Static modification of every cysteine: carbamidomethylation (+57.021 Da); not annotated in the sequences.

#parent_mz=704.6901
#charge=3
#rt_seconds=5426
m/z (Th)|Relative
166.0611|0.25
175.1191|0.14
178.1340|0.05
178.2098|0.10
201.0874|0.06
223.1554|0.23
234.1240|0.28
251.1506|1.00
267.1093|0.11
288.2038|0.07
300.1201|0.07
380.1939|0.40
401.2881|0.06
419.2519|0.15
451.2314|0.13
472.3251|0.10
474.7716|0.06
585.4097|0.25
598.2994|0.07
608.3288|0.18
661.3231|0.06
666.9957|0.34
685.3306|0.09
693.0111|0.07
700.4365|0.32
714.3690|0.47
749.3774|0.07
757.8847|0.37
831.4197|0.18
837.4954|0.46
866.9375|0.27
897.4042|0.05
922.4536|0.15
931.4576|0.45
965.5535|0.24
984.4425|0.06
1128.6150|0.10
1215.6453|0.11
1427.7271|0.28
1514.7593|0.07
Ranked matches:
1) LHEAFSPDSYQHDLALLR 0.99
Theoretical neutral mass: 2111.0436 Da | Intensity explained: 90% | Backbone bonds with an ion: 16 of 17 | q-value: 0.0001 | Observed mass: 2111.048 Da | Order taken from the database: P7-D8
Matched peaks:
175.1191  y1
288.2038  y2
401.2881  y3
472.3251  y4
585.4097  y5
700.4365  y6
837.4954  y7
419.2519  y7^2
965.5535  y8
1128.6150  y9
1215.6453  y10
608.3288  y10^2
1427.7271  y12
714.3690  y12^2
1514.7593  y13
757.8847  y13^2
831.4197  y14^2
866.9375  y15^2
931.4576  y16^2
666.9957  y17^3
251.1506  b2
380.1939  b3
451.2314  b4
598.2994  b5
685.3306  b6
897.4042  b8
984.4425  b9
474.7716  y8-NH3^2
749.3774  y13-NH3^2
922.4536  y16-H2O^2
223.1554  a2
201.0874  EA internal
267.1093  HE internal
300.1201  SPD internal

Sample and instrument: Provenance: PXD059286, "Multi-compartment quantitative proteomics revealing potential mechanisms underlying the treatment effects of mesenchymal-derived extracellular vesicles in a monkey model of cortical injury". Species of origin: Macaca mulatta. High Select depletion of abundant plasma proteins, detergent-cocktail extraction, precipitation and on-pellet trypsin digestion (SEPOD); nano-LC on 65 cm CSH C18 column, 180 min gradient, Orbitrap Fusion Lumos DDA, 240k MS1, HCD MS2 in Orbitrap. Recorded for this sample: material: depleted plasma; health: cortical injury of primary motor cortex; time: 14 days after injury (before second infusion). Protein cleavage by trypsin. Spectra from Orbitrap Fusion Lumos, fragmentation method HCD.